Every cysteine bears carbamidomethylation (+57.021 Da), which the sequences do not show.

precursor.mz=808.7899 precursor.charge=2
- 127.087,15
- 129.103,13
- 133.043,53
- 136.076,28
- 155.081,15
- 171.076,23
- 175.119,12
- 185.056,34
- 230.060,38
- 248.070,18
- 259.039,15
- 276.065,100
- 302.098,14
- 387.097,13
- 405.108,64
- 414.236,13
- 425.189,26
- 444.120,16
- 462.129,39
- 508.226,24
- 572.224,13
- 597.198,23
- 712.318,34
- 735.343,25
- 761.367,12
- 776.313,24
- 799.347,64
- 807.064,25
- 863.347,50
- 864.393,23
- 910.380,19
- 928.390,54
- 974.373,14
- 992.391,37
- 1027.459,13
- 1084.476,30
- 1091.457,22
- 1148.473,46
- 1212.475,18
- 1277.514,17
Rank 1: CDEGYESGFM[Oxidation]MM[Oxidation]K
Confidence: 0.55
Runners-up: CDEGYESGFM[Oxidation]M[Oxidation]MK [0.40]
These differ only in where the modification sits.
Peak annotations (best match): 129.10 y1-H2O; 133.04 a1; 136.08 immonium Y; 248.07 a2; 276.07 b2; 302.10 int DEG; 387.10 b3-H2O; 405.11 b3; 425.19 y3; 444.12 b4-H2O; 462.13 b4; 508.23 y4-CH4SO; 572.22 y4; 712.32 y6-CH4SO; 776.31 y6; 799.35 y7-CH4SO; 863.35 y7; 928.39 y8-CH4SO; 974.37 y8-H2O; 992.39 y8; 1091.46 y9-CH4SO; 1148.47 y10-CH4SO; 1212.48 y10; 1277.51 y11-CH4SO

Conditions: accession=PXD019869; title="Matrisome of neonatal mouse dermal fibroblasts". Sample species: Mus musculus. The sample: material: extracellular matrix deposited by neonatal dermal fibroblasts; genotype: Spag17 heterozygous; extract: decellularized matrix, urea solubilized, deglycosylated, Lys-C/trypsin digest. Proteins were proteolysed with trypsin. Tandem mass spectra were obtained on LTQ Orbitrap Velos.